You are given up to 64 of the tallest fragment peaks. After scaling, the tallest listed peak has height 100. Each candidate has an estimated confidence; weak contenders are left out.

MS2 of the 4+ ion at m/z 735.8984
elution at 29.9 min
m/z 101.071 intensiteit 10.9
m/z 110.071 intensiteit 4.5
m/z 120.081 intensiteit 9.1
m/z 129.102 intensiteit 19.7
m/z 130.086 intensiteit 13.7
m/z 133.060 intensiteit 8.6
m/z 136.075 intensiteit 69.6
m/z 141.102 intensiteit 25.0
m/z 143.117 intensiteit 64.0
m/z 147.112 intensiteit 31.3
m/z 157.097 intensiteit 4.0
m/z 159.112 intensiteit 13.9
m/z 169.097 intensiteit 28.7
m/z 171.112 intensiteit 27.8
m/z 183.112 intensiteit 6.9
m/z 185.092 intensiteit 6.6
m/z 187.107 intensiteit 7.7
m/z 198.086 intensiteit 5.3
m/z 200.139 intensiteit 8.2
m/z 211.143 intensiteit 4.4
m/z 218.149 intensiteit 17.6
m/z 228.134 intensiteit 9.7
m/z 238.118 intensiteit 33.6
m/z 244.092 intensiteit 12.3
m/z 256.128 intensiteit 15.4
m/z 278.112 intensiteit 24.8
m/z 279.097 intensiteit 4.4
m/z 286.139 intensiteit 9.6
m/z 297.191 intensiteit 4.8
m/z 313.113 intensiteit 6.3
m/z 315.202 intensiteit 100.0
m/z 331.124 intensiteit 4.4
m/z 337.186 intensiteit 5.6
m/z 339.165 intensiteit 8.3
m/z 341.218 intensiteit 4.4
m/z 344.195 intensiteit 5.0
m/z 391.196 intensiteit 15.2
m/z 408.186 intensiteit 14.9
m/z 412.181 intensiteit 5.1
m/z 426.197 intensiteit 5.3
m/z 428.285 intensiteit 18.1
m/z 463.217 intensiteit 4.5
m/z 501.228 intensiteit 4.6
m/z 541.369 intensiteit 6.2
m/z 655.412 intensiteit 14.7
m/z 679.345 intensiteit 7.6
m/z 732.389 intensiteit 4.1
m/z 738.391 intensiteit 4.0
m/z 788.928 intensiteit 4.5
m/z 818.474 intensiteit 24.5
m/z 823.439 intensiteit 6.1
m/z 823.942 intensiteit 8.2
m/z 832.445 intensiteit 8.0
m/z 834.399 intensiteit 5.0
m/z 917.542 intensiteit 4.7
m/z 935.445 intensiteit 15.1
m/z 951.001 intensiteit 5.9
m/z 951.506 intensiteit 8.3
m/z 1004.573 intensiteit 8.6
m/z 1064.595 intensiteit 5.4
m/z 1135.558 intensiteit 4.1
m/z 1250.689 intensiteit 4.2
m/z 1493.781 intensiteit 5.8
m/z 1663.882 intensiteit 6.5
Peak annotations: none
Likeliest peptide: unknown

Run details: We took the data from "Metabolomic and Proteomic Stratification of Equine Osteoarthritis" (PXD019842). Sample: Equus caballus. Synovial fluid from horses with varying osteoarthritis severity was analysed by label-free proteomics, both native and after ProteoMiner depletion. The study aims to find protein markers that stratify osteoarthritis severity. Experimental condition: material: synovial fluid; extract: ProteoMiner depleted. The digesting enzyme was trypsin. The spectra were recorded on Q Exactive.